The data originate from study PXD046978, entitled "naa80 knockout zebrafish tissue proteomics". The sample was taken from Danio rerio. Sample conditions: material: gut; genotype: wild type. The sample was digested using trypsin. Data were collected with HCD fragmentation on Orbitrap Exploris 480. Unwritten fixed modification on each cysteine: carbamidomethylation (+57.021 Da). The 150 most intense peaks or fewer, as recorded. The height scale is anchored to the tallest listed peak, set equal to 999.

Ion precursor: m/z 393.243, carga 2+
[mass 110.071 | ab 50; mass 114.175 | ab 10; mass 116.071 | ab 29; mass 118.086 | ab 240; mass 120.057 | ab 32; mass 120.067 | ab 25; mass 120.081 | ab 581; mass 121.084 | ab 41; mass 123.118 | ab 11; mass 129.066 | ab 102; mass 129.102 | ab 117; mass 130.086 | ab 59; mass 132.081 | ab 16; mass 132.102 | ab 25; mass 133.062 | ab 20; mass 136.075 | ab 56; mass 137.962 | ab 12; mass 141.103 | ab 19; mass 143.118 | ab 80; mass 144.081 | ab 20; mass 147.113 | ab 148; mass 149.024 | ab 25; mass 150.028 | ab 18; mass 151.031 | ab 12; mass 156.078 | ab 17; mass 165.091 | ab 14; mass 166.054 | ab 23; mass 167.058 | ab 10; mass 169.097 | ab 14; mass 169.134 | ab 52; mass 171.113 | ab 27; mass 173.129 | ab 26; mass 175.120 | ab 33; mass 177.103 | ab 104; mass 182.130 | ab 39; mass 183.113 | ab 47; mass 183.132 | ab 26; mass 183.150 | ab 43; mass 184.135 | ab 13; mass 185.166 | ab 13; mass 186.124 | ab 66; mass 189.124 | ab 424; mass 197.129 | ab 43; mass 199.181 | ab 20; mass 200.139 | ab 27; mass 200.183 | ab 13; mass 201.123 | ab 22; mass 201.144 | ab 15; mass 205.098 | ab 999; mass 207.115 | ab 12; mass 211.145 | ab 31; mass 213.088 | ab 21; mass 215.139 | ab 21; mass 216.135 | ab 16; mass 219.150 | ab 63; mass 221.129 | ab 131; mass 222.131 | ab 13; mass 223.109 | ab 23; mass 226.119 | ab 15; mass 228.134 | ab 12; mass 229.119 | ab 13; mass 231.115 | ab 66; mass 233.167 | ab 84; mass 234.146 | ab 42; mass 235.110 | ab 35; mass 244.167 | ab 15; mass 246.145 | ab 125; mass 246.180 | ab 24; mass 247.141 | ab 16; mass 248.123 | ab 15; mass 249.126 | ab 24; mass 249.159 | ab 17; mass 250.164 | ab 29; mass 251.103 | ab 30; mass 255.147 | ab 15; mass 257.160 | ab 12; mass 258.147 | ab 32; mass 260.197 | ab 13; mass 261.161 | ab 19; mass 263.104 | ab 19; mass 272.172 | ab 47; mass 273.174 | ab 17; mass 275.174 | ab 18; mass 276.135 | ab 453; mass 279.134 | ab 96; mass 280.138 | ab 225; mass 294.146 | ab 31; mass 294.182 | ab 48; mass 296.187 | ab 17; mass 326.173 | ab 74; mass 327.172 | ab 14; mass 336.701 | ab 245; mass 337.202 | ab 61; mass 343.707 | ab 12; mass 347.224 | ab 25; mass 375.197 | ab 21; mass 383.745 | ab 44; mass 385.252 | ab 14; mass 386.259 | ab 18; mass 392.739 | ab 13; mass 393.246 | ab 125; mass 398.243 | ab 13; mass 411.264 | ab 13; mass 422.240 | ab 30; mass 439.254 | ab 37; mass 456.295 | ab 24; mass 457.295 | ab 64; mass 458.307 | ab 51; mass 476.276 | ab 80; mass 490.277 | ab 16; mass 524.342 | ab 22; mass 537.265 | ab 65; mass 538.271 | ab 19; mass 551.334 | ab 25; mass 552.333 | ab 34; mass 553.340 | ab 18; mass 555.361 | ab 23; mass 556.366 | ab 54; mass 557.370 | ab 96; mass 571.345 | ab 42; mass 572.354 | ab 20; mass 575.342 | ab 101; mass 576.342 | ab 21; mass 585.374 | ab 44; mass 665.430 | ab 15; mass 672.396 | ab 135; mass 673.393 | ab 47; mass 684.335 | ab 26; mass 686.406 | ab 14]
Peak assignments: y1 = 147.113, y2 = 234.146, y3 = 347.224, y4 = 476.276, y5 = 575.342, y6 = 672.396, y6^2+ = 336.701, b2 = 211.145, b4 = 439.254, b5 = 552.333, y1-H2O = 129.102, y1-NH3 = 130.086, y2-H2O = 216.135, a2 = 183.150, a4 = 411.264, a5 = 524.342, y6^2+ isotope = 337.202, b5 isotope = 553.340, y5 isotope = 576.342
Sequences that fit:
1. LPVEISK | very likely
Intensity explained: 16%
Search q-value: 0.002
Taxon: Danio rerio
Neutral mass: 784.471 Da